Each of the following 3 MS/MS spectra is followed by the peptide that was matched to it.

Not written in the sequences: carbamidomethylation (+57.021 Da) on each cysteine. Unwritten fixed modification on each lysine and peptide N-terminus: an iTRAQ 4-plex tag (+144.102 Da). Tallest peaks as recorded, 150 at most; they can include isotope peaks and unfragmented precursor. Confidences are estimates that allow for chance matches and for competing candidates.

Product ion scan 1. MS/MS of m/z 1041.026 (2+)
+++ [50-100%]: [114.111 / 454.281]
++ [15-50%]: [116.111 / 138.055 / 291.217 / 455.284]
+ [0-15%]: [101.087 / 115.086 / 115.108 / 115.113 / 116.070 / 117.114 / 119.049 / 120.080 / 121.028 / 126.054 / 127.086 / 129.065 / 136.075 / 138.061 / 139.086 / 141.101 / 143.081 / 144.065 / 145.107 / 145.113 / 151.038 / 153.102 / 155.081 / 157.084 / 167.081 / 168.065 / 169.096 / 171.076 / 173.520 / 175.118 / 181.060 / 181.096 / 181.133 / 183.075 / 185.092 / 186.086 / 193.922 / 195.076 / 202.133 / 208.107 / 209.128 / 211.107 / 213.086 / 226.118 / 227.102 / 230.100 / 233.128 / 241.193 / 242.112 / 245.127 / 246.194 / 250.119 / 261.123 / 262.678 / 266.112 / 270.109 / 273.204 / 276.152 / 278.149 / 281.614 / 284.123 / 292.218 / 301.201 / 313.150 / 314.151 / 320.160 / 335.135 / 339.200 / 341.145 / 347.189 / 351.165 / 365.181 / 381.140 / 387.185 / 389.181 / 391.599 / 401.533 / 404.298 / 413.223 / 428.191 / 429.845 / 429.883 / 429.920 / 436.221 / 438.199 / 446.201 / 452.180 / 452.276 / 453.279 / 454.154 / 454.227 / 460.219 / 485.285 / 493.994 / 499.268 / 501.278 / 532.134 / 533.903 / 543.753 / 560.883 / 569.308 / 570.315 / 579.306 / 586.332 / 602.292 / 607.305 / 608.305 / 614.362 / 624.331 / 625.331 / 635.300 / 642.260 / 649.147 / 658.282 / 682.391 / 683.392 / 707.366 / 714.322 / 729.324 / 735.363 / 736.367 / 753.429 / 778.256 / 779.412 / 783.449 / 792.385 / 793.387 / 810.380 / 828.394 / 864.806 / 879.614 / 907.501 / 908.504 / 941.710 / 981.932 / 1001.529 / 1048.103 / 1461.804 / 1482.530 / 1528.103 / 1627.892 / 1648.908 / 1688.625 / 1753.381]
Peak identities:
  291.22 y1
  454.28 y2
  569.31 y3
  682.39 y4
  753.43 y5
  907.50 y7
  276.15 b1
  347.19 b2
  607.31 b4
  735.36 b5
  792.39 b6
  273.20 y1-H2O
  707.37 a5
  127.09 GP-CO internal
  129.07 GA internal
  141.10 AP-CO internal
  155.08 GP internal
  169.10 AP internal
  185.09 PD-CO internal
  186.09 QG internal
  213.09 PD internal
  226.12 PGA internal
  233.13 PY-CO internal
  261.12 PY internal
  270.11 GPD internal
  284.12 PDA internal
  341.15 GPDA internal
  389.18 PYQ internal
  460.22 APYQ internal
  658.28 PYQGPD internal
  136.08 imm Y
  114.11 reporter ion
  115.11 reporter ion
  115.11 reporter ion
  116.11 reporter ion
  117.11 reporter ion
  292.22 y1 13C
  455.28 y2 13C
  570.32 y3 13C
  608.31 b4 13C
  683.39 y4 13C
  736.37 b5 13C
  793.39 b6 13C
  908.50 y7 13C
Assignment: MAPYQGPDAVPGALDYK, probability 99%

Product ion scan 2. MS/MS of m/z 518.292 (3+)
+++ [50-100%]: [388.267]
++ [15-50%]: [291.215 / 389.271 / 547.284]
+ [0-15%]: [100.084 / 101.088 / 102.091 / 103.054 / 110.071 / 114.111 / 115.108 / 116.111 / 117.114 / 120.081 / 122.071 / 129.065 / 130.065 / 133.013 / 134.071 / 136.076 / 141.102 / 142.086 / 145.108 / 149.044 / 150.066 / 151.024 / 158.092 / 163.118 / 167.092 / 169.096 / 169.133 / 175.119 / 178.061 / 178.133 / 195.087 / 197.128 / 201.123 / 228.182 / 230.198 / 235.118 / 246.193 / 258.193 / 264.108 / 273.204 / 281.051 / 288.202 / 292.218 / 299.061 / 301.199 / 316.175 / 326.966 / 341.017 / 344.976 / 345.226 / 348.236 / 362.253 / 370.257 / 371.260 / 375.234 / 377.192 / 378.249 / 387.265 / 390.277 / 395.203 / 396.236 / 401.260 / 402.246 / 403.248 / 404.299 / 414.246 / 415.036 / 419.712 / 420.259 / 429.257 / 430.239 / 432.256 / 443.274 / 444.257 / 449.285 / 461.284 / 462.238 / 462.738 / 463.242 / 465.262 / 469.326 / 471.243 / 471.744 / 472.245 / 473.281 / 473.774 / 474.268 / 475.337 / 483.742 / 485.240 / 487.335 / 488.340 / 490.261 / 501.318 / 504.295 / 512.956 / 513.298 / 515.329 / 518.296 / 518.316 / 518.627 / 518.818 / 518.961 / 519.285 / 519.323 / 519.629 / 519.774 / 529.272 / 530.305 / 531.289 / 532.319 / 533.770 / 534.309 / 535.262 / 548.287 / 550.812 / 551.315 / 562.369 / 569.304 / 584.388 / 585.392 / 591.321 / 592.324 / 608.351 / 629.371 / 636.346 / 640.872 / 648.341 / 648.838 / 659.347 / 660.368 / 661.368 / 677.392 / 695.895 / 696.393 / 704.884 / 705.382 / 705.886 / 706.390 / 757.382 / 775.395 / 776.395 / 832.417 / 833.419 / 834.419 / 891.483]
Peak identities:
  291.22 y1
  388.27 y2
  487.34 y3
  584.39 y4
  648.34 y11(2+)
  258.19 b1
  345.23 b2
  432.26 b3
  547.28 b4
  660.37 b5
  775.40 b6
  832.42 b7
  485.24 b8(2+)
  533.77 b9(2+)
  273.20 y1-H2O
  370.26 y2-H2O
  469.33 y3-H2O
  414.25 b3-H2O
  529.27 b4-H2O
  757.38 b6-H2O
  230.20 a1
  167.09 GH-CO internal
  169.13 PV-CO internal
  195.09 GH internal
  197.13 PV internal
  235.12 HP internal
  110.07 imm H
  145.11 intact tag
  114.11 reporter ion
  115.11 reporter ion
  116.11 reporter ion
  117.11 reporter ion
  292.22 y1 13C
  371.26 y2-H2O 13C
  389.27 y2 13C
  390.28 y2 13C2
  488.34 y3 13C
  548.29 b4 13C
  585.39 y4 13C
  648.84 y11(2+) 13C
  661.37 b5 13C
  776.40 b6 13C
  833.42 b7 13C
  834.42 b7 13C2
Assignment: ISSDLDGHPVPK, probability 99%

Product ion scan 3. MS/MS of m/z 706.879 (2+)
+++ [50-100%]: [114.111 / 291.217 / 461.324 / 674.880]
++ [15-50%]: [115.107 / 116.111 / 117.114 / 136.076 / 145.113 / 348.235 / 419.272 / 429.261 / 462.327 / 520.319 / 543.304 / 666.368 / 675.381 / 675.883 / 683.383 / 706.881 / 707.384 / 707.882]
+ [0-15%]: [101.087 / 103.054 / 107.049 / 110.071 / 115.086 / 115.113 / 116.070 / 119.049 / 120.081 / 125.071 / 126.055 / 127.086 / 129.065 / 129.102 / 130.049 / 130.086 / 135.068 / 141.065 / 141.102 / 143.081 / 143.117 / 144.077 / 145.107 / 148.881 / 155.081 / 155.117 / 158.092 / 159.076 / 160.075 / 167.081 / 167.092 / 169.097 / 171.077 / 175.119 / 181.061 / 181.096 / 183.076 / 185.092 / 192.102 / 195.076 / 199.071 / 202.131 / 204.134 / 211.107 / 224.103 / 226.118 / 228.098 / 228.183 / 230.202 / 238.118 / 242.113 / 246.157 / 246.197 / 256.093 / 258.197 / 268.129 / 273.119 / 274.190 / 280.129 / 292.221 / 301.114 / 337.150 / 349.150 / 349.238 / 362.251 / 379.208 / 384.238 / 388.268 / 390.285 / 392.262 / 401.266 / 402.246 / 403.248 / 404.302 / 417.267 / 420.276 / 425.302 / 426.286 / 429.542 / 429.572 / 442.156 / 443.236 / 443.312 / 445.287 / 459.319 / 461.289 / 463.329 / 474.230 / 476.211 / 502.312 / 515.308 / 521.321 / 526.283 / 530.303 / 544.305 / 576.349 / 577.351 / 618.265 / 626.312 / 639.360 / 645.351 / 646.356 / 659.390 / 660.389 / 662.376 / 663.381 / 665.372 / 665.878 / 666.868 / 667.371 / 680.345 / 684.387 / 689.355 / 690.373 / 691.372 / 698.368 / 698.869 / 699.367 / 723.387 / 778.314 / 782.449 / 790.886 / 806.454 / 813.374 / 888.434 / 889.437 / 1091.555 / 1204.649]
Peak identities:
  291.22 y1
  404.30 y2
  461.32 y3
  576.35 y4
  723.39 y5
  258.20 b1
  429.26 b3
  543.30 b4
  690.37 b5
  274.19 y1-NH3
  443.31 y3-H2O
  659.39 y5-CH4SO
  806.45 y6-CH4SO
  526.28 b4-NH3
  888.43 b7-CH4SO
  230.20 a1
  401.27 a3
  515.31 a4
  662.38 a5
  674.88 precursor-CH4SO(2+)
  698.37 precursor-NH3(2+)
  706.88 precursor(2+)
  120.08 imm F
  114.11 reporter ion
  115.11 reporter ion
  115.11 reporter ion
  116.11 reporter ion
  117.11 reporter ion
  292.22 y1 13C
  462.33 y3 13C
  463.33 y3 13C2
  544.31 b4 13C
  577.35 y4 13C
  660.39 y5-CH4SO 13C
  663.38 a5 13C
  675.38 precursor-CH4SO(2+) 13C
  675.88 precursor-CH4SO(2+) 13C2
  691.37 b5 13C
  698.87 precursor-NH3(2+) 13C
  699.37 precursor-NH3(2+) 13C2
  707.38 precursor(2+) 13C
  707.88 precursor(2+) 13C2
  889.44 b7-CH4SO 13C
Assignment: IGNNFM[+15.9949]DGLK, probability 99%

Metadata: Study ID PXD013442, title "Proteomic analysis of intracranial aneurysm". In terms of species, the sample is from Homo sapiens. Conditions of this sample: material: brain vessel tissue; groups in itraq mix: control and three intracranial aneurysm subgroups (pooled). Digestion of the proteins employed trypsin. Which instrument and fragmentation? LTQ Orbitrap and HCD.